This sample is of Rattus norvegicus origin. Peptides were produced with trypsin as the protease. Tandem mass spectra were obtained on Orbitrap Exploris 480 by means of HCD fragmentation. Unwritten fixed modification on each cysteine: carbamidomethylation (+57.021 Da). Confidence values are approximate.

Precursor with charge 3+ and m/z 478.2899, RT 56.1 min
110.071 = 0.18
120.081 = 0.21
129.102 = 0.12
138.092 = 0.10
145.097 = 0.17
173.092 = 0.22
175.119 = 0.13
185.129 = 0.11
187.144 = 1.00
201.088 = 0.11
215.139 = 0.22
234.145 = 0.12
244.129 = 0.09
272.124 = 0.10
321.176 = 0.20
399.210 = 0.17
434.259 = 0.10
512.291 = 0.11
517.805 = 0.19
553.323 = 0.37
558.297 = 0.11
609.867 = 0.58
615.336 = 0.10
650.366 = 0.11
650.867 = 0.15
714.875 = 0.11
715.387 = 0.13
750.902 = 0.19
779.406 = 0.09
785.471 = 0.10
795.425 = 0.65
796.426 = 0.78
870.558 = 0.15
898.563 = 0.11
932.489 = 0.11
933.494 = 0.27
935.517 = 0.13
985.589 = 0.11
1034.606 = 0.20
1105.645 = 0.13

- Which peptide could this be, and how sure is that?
  TILAVTRPFISSK
Est. probability: 0.85
Also possible: TLLAVTRPFISSK, probability 0.10

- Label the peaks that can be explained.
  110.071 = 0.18 ?
120.081 = 0.21 immonium F
129.102 = 0.12 y1-H2O
138.092 = 0.10 ?
145.097 = 0.17 ?
173.092 = 0.22 ?
175.119 = 0.13 ?
185.129 = 0.11 int LA
187.144 = 1.00 a2
201.088 = 0.11 ?
215.139 = 0.22 b2
234.145 = 0.12 y2
244.129 = 0.09 ?
272.124 = 0.10 ?
321.176 = 0.20 y3
399.210 = 0.17 ?
434.259 = 0.10 y4
512.291 = 0.11 ?
517.805 = 0.19 y9^2
553.323 = 0.37 y10^2
558.297 = 0.11 ?
609.867 = 0.58 y11^2
615.336 = 0.10 ?
650.366 = 0.11 ?
650.867 = 0.15 ?
714.875 = 0.11 ?
715.387 = 0.13 ?
750.902 = 0.19 ?
779.406 = 0.09 ?
785.471 = 0.10 ?
795.425 = 0.65 ?
796.426 = 0.78 ?
870.558 = 0.15 ?
898.563 = 0.11 ?
932.489 = 0.11 ?
933.494 = 0.27 ?
935.517 = 0.13 y8
985.589 = 0.11 ?
1034.606 = 0.20 y9
1105.645 = 0.13 y10

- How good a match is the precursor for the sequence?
  That is an error of +2.0 ppm, since the calculated m/z is 478.2889.

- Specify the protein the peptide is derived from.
  Protein prune homolog 2 (Prune2, Q5BJR4), residues 242 to 254; the same sequence is also encoded elsewhere (other genes: 2).